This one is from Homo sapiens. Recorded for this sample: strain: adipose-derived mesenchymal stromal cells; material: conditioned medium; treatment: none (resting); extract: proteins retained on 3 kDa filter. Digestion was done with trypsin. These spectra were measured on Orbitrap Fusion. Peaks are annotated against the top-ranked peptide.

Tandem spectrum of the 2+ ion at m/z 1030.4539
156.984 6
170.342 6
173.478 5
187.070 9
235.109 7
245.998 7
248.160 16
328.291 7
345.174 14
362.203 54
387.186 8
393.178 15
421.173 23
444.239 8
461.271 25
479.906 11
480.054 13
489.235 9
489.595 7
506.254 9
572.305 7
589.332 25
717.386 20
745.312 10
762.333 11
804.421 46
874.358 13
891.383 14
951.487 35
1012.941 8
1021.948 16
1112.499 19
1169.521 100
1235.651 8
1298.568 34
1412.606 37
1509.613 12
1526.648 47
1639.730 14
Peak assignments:
248.160 y2
362.203 y3
461.271 y4
589.332 y5
717.386 y6
804.421 y7
951.487 y8
1112.499 y9
1169.521 y10
1298.568 y11
1412.606 y12
1526.648 y13
1639.730 y14
235.109 b2
421.173 b4
762.333 b7
891.383 b8
345.174 y3-17
444.239 y4-17
572.305 y5-17
1509.613 y13-17
745.312 b7-17
874.358 b8-17
393.178 a4
1021.948 parent-17^2+
187.070 int. GE
387.186 int. SGEL
Candidate: FSGELNNEGC[Carboxymethyl]FSQQVNTK
Match confidence: 99%
Modified residues: carboxymethylation on C10
Elemental formula: C86H130N24O33S
Error: -1.0 ppm
Cleavages seen: 14 of 17
Source protein: Alpha-2-macroglobulin (A2M, Q7SIH1)
Residues: 290-307
Organism: Bos taurus
Stretches of unproven order: F1-S2, G3-E4, T17-K18